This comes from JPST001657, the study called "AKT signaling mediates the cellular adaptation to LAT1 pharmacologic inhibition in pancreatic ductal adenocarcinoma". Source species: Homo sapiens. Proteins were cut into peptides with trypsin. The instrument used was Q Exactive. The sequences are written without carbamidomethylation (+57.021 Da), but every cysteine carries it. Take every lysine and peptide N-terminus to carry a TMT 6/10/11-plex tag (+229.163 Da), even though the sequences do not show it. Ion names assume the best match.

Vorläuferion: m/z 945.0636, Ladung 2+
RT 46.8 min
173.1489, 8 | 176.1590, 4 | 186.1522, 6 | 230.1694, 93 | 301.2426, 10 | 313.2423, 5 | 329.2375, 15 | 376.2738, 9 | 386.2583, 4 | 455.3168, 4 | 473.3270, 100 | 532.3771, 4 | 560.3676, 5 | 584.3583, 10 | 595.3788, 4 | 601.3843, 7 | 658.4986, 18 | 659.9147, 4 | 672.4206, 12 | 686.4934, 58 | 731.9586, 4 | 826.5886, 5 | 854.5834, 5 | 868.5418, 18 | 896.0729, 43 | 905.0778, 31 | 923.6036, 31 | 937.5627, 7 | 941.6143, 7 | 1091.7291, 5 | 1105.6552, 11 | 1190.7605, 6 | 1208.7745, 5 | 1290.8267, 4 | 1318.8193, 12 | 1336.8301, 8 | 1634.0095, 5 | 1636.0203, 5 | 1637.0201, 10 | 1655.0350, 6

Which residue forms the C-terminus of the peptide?
That is lysine (K).

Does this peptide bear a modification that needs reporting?
Yes, it bears phosphorylation on S5.

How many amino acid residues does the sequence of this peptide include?
Residues: 11.

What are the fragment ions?
intact tag 230.1694, a1+ 301.2426, b1+ 329.2375, y1+ 376.2738, y2-H2O+ 455.3168, y2+ 473.3270, b7-H3PO4++ 560.3676, y3-NH3+ 584.3583, y3+ 601.3843, a2+ 658.4986, b9-H3PO4++ 659.9147, y4+ 672.4206, b2+ 686.4934, y10-H3PO4++ 731.9586, a4+ 826.5886, b4+ 854.5834, y6+ 868.5418, p-H3PO4++ 896.0729, b5-H3PO4+ 923.6036, y7-H3PO4+ 937.5627, y9-H3PO4+ 1105.6552, b8-H3PO4+ 1190.7605, b9-H3PO4+ 1318.8193

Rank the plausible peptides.
1) VKPAS[Phospho]PVAQPK	high